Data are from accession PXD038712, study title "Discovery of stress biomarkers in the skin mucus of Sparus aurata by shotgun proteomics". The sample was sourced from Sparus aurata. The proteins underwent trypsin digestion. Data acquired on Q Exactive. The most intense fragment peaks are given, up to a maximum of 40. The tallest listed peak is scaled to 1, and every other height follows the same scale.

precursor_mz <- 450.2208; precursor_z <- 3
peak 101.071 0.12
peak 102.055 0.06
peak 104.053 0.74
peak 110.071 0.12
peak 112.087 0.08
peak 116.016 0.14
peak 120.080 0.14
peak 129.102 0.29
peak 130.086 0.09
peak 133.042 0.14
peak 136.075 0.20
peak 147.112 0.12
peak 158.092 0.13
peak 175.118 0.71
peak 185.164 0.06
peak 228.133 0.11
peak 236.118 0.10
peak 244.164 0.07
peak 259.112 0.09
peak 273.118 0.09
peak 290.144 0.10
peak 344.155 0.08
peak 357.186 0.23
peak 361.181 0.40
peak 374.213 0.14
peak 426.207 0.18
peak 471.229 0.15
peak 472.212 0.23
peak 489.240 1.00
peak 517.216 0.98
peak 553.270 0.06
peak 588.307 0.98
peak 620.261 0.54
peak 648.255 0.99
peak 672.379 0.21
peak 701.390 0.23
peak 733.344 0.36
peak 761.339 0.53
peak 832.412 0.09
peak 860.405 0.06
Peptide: RAEC(cam)MLVQADR, probability 0.99
Formula: C53H93N19O18S2
Error: +1.4 ppm
Matched intensity: 84%
Cleavages seen: 8 of 10
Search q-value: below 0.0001
Protein match: Plastin-3 (LOC115568982, A0A671WPF7)
Species: Sparus aurata
Measured neutral mass: 1347.641 Da
Order taken from the database: R1-E3
Annotated peaks:
peak 101.071 0.12 [immonium Q]
peak 102.055 0.06 [immonium E]
peak 104.053 0.74 [immonium M]
peak 110.071 0.12 [unknown]
peak 112.087 0.08 [immonium R-17]
peak 116.016 0.14 [unknown]
peak 120.080 0.14 [unknown]
peak 129.102 0.29 [unknown]
peak 130.086 0.09 [unknown]
peak 133.042 0.14 [immonium C(cam)]
peak 136.075 0.20 [unknown]
peak 147.112 0.12 [unknown]
peak 158.092 0.13 [y1-17]
peak 175.118 0.71 [y1]
peak 185.164 0.06 [unknown]
peak 228.133 0.11 [VQ internal]
peak 236.118 0.10 [y4-18^2]
peak 244.164 0.07 [unknown]
peak 259.112 0.09 [b4^2]
peak 273.118 0.09 [y2-17]
peak 290.144 0.10 [y2]
peak 344.155 0.08 [y3-17]
peak 357.186 0.23 [b3]
peak 361.181 0.40 [y3]
peak 374.213 0.14 [unknown]
peak 426.207 0.18 [unknown]
peak 471.229 0.15 [y4-18]
peak 472.212 0.23 [y4-17]
peak 489.240 1.00 [y4]
peak 517.216 0.98 [b4]
peak 553.270 0.06 [unknown]
peak 588.307 0.98 [y5]
peak 620.261 0.54 [a5]
peak 648.255 0.99 [b5]
peak 672.379 0.21 [unknown]
peak 701.390 0.23 [y6]
peak 733.344 0.36 [a6]
peak 761.339 0.53 [b6]
peak 832.412 0.09 [a7]
peak 860.405 0.06 [b7]